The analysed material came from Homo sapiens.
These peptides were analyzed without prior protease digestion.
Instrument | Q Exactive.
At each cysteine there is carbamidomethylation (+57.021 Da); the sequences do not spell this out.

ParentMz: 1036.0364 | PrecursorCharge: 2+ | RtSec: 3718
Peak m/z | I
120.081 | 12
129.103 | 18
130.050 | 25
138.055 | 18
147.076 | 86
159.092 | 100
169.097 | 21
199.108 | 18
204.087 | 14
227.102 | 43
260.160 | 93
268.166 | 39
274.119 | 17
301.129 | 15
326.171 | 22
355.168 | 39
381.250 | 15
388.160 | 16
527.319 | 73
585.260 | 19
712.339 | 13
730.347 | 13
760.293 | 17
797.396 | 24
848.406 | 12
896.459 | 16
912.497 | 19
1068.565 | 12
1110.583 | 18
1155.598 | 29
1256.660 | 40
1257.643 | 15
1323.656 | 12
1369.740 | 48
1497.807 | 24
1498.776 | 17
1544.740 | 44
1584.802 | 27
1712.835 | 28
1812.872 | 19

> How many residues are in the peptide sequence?
A total of 20 residues.

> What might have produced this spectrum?
VSWNSGALTSGVHTFPAVLQ (0.99)

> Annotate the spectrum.
120.081 -> imm(F), 130.050 -> y1-NH3+, 147.076 -> y1+, 159.092 -> imm(W), 169.097 -> b2-H2O+, 260.160 -> y2+, 268.166 -> internal PAV, 274.119 -> internal SW, 301.129 -> internal WN, 381.250 -> internal PAVL, 388.160 -> internal SWN, 527.319 -> y5+, 797.396 -> b8-H2O+, 848.406 -> b17-NH3++, 912.497 -> y8+, 1068.565 -> y10+, 1155.598 -> y11+, 1256.660 -> y12+, 1369.740 -> y13+, 1497.807 -> y15+, 1544.740 -> b15+, 1712.835 -> b17+

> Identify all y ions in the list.
y1, y2, y5, y8, y10, y11, y12, y13 and y15.

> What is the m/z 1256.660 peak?
That's y12+ at m/z 1256.660, in other words the last 12 residues (TSGVHTFPAVLQ), charge 1+.